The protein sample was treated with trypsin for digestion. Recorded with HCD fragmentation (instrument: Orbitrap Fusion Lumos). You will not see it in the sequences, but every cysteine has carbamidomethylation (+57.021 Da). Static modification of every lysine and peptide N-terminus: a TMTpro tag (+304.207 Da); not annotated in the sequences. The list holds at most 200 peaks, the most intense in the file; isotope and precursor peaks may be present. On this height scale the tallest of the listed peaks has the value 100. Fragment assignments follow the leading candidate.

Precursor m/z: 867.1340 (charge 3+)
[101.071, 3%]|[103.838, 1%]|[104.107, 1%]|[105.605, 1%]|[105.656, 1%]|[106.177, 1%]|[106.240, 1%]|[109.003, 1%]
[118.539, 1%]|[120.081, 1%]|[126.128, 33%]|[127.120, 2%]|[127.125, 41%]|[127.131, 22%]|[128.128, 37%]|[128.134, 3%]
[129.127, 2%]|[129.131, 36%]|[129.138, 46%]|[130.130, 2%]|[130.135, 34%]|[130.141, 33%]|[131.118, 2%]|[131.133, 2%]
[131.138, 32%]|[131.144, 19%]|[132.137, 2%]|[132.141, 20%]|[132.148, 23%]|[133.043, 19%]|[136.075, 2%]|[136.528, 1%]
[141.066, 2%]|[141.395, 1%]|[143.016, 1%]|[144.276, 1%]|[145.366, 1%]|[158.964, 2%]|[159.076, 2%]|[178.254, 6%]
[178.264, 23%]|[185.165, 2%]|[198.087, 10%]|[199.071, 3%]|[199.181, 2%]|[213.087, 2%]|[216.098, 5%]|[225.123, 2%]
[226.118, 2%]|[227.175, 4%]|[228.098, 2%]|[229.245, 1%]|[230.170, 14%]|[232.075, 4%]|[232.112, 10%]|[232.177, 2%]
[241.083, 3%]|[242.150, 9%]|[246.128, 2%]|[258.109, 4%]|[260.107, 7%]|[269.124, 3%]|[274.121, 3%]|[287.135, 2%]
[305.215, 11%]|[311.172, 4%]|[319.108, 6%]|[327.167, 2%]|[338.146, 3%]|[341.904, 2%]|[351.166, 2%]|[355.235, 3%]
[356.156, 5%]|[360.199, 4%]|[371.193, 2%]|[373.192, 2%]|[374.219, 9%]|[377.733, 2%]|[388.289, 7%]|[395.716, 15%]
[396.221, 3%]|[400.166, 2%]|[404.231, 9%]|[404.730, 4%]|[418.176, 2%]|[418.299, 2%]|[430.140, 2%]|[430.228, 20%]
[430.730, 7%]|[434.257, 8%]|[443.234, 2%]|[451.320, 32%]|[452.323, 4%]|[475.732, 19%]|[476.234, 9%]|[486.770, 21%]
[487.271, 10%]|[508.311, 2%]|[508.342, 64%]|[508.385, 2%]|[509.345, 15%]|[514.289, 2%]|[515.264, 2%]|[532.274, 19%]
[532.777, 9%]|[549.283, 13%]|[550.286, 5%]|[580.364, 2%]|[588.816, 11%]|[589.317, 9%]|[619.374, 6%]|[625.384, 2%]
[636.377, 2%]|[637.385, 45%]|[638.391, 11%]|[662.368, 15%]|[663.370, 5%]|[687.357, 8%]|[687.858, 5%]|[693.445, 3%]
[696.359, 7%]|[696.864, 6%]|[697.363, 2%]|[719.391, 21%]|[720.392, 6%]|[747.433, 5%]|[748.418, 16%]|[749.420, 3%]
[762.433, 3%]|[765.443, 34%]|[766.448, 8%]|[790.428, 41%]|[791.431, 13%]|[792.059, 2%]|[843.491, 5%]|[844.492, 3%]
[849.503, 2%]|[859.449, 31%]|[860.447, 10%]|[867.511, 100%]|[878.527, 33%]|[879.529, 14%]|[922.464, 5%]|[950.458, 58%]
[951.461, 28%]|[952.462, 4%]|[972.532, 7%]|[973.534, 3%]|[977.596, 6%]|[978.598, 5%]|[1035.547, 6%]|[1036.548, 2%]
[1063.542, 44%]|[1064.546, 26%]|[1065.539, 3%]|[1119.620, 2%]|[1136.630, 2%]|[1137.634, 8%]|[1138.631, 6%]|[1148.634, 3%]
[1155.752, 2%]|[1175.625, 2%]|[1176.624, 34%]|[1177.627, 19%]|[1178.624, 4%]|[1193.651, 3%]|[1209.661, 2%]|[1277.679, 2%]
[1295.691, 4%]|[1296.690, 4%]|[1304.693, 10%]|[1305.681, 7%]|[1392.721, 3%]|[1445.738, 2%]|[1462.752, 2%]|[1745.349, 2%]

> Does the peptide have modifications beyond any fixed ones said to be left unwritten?
No, none to report.

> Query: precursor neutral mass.
Using (m/z − 1.00728) × 3, the mass is 2598.380 Da.

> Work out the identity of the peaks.
* 101.071 = imm. Q
* 126.128 = tag reporter
* 127.120 = tag reporter
* 127.125 = tag reporter
* 127.131 = tag reporter
* 128.128 = tag reporter
* 128.134 = tag reporter
* 129.127 = tag reporter
* 129.131 = tag reporter
* 129.138 = tag reporter
* 130.130 = tag reporter
* 130.135 = tag reporter
* 130.141 = tag reporter
* 131.133 = tag reporter
* 131.138 = tag reporter
* 131.144 = tag reporter
* 132.137 = tag reporter
* 132.141 = tag reporter
* 132.148 = tag reporter
* 133.043 = imm. C(cam)
* 141.066 = internal-SA-H2O
* 159.076 = internal-SA
* 198.087 = internal-QS-H2O
* 199.181 = internal-LL-CO
* 216.098 = internal-QS
* 227.175 = internal-LL
* 232.075 = internal-AC
* 232.112 = internal-CV-CO
* 242.150 = internal-LQ
* 246.128 = internal-CL-CO
* 258.109 = internal-QE
* 260.107 = internal-CV
* 269.124 = internal-QSA-H2O
* 274.121 = internal-CL
* 287.135 = internal-QSA
* 305.215 = tag ion
* 319.108 = internal-SAC
* 355.235 = internal-LLQ
* 371.193 = internal-LQE
* 373.192 = internal-CVL
* 374.219 = y4-H2O++
* 418.176 = internal-SACV
* 434.257 = b1
* 451.320 = y1
* 452.323 = y1 iso1
* 508.342 = y2
* 509.345 = y2 iso1
* 515.264 = internal-CLLQ
* 549.283 = b2
* 550.286 = b2 iso1
* 619.374 = y3-H2O
* 637.385 = y3
* 638.391 = y3 iso1
* 662.368 = b3
* 663.370 = b3 iso1
* 719.391 = b4
* 720.392 = b4 iso1
* 747.433 = y4-H2O
* 748.418 = y4-NH3
* 749.420 = y4-NH3 iso1
* 762.433 = a5
* 765.443 = y4
* 766.448 = y4 iso1
* 790.428 = b5
* 791.431 = b5 iso1
* 878.527 = y5
* 879.529 = y5 iso1
* 922.464 = a6
* 950.458 = b6
* 951.461 = b6 iso1
* 952.462 = b6 iso2
* 977.596 = y6
* 978.598 = y6 iso1
* 1035.547 = a7
* 1036.548 = a7 iso1
* 1063.542 = b7
* 1064.546 = b7 iso1
* 1119.620 = y7-H2O
* 1137.634 = y7
* 1138.631 = y7 iso1
* 1148.634 = a8
* 1176.624 = b8
* 1177.627 = b8 iso1
* 1178.624 = b8 iso2
* 1277.679 = y9-H2O
* 1295.691 = y9
* 1296.690 = y9 iso1
* 1304.693 = b9
* 1445.738 = b11-NH3
* 1462.752 = b11

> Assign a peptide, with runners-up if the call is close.
1) EDLGACLLQSACVLQEGK: very strong

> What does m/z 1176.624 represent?
Peak at m/z 1176.624, assigned b8: the first 8 residues (EDLGACLL), charge 1+.

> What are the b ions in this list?
b1, b2, b3, b4, b5, b6, b7, b8, b9 and b11.

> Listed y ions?
y1, y2, y3, y4, y5, y6, y7 and y9.

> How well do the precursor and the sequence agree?
Expected m/z 867.1287; deviation +6.1 ppm.